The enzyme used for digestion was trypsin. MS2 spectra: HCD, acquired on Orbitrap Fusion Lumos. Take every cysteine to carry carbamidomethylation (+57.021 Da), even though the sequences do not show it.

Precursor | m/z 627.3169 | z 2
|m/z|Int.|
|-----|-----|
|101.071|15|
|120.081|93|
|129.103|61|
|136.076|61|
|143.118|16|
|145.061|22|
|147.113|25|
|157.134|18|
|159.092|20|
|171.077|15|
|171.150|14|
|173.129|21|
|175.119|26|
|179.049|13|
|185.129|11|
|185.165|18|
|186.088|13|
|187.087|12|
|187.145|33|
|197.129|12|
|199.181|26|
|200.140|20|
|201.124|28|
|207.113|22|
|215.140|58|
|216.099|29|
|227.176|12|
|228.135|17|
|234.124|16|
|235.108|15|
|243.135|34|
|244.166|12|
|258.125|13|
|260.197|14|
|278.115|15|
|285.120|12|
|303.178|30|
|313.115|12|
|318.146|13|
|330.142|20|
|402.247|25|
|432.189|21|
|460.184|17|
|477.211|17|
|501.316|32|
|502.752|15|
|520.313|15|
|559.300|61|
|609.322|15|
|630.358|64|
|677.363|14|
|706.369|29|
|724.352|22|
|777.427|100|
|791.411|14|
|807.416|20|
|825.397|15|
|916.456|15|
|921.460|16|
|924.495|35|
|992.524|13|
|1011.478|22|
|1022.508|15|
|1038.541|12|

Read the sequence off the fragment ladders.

For the precursor at m/z 627.3169 in charge state 2+, the neutral mass is 1252.619 Da.

Beginning at water plus a proton (19.018), read the y ions from the C-terminus:
y2 303.178: +284.160 = a gap that could be Q + R
y3 402.247: +99.069 = V
y4 501.316: +99.069 = V
y5 630.358: +129.042 = E
y6 777.427: +147.069 = F
y7 924.495: +147.068 = F
y8 1038.541: +114.046 = N
Step from the final y ion to the whole peptide (MH+): 215.09 = a gap that could be N + T, or Q + S

b ions read from the N-terminal end; the starting point is a proton (1.007):
b2 145.061: +144.054 = a gap that could be G + S
b3 216.099: +71.038 = A
b4 330.142: +114.043 = N
b5 477.211: +147.069 = F

That gives [144.054 Da]ANFFEVV[284.160 Da]; these steps do not settle the rest.

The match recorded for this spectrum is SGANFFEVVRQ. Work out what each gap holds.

SG weighs 144.053, for the gap of 144.054.
RQ weighs 284.160, for the gap of 284.160.
Total: 1252.620 Da calculated, 1252.619 Da from the precursor.

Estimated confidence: secure, 99%
Peak labels: 303.178 (y2), 402.247 (y3), 501.316 (y4), 630.358 (y5), 777.427 (y6), 924.495 (y7), 1038.541 (y8), 145.061 (b2), 216.099 (b3), 330.142 (b4), 477.211 (b5), 313.115 (b4-NH3), 460.184 (b5-NH3), 101.071 (imm(Q)), 120.081 (imm(F))